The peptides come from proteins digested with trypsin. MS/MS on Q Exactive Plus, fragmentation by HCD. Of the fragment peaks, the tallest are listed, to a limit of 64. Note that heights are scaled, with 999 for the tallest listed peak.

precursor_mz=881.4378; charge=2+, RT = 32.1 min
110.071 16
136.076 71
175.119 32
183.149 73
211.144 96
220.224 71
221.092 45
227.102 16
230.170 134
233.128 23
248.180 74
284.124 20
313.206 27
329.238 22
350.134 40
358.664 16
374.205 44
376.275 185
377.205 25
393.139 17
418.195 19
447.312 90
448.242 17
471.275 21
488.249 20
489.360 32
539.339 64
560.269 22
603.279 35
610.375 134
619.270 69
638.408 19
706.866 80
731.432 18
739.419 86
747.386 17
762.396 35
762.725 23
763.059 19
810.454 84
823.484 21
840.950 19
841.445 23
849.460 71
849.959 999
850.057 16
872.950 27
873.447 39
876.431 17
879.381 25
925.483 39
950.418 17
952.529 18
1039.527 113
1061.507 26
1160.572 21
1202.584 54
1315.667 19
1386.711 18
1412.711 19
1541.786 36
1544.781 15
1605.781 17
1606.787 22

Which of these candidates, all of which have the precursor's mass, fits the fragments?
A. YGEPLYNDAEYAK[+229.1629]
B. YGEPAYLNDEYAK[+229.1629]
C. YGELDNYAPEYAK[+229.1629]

A
Match counts for b and y ions: 14 for A, 10 for B and 9 for C.

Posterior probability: 0.90
Assignments:
  136.076 Imm-Y
  221.092 b2
  230.170 cleaved tag
  284.124 int GEP
  350.134 b3
  374.205 int PLY
  376.275 y1
  393.139 int YND
  447.312 y2
  488.249 int PLYN
  560.269 b5
  603.279 int PLYND
  610.375 y3
  706.866 y10²⁺
  739.419 y4
  810.454 y5
  925.483 y6
  1039.527 y7
  1202.584 y8
  1315.667 y9
  1412.711 y10